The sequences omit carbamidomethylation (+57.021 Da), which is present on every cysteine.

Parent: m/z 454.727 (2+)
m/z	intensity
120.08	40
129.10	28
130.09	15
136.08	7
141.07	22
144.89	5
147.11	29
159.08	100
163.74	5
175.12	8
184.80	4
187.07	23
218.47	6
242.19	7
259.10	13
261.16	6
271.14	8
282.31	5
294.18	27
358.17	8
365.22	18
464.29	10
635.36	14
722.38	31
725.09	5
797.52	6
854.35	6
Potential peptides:
  DASGNVAFK, 99%
PTMs: none; Elemental formula: C39H61N11O14; Taxon: Aspergillus fumigatus; Measured neutral mass: 907.439 Da
Ion assignments: 120.08 (immonium F) | 129.10 (y1-H2O) | 130.09 (y1-NH3) | 147.11 (y1) | 159.08 (a2) | 187.07 (b2) | 259.10 (int(SGN)) | 271.14 (int(GNV)) | 294.18 (y2) | 358.17 (int(SGNV)) | 365.22 (y3) | 464.29 (y4) | 635.36 (y6) | 722.38 (y7)

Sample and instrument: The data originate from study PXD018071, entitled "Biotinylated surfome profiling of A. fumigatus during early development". Source organism: Aspergillus fumigatus CEA10. Experimental condition: strain: CEA10; extract: SDS buffer extract. Proteins were proteolysed with trypsin. MS instrument: Q Exactive HF.